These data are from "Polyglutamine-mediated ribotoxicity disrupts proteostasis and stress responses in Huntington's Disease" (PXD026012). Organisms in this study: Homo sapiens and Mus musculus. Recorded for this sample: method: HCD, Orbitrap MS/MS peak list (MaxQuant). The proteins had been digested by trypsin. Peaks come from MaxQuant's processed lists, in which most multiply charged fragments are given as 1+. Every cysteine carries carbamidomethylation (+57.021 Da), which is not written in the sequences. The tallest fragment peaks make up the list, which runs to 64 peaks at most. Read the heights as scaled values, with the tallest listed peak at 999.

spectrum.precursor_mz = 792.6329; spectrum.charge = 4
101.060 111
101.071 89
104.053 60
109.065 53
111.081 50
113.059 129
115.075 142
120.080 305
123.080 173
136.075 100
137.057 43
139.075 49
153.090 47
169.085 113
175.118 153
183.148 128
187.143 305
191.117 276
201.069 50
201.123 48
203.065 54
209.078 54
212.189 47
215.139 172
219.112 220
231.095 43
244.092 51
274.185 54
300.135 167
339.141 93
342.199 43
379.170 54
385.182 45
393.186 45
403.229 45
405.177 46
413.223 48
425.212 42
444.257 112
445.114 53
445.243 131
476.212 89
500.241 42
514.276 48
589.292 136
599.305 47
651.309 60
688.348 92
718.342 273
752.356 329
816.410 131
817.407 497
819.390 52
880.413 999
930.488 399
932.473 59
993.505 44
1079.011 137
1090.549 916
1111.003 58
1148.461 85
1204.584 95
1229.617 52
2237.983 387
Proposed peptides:
1. AFADALEVIPMALSENSGM[Oxidation]NPIQTM[Oxidation]TEVR (0.95)
2. AFADALEVIPM[Oxidation]ALSENSGMNPIQTM[Oxidation]TEVR (0.05)
Same sequence; the site is what is uncertain.
Formula: C134H219N35O47S3 | Theoretical neutral mass: 3166.4985 Da | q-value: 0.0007 | Order not fixed by the main ion series: A1-F2, A3-D4, P10-A12, L13-M19, M25-T26
Marked peaks for the first candidate:
y1: 175.12
y2: 274.19
y3: 403.23
y5: 651.31
y6: 752.36
y7: 880.41
y8: 993.51
y9: 1090.55
y10: 1204.58
y20: 2237.98
b2: 219.11
b4: 405.18
b5: 476.21
b6: 589.29
b7: 718.34
b8: 817.41
b9: 930.49
b12: 1229.62
y20-NH3++: 1111.00
a2: 191.12
internal-LS: 201.12
internal-TE: 231.10
internal-EN: 244.09
internal-PMA: 300.14
internal-LEV: 342.20
imm(Q): 101.07
imm(M): 104.05
imm(F): 120.08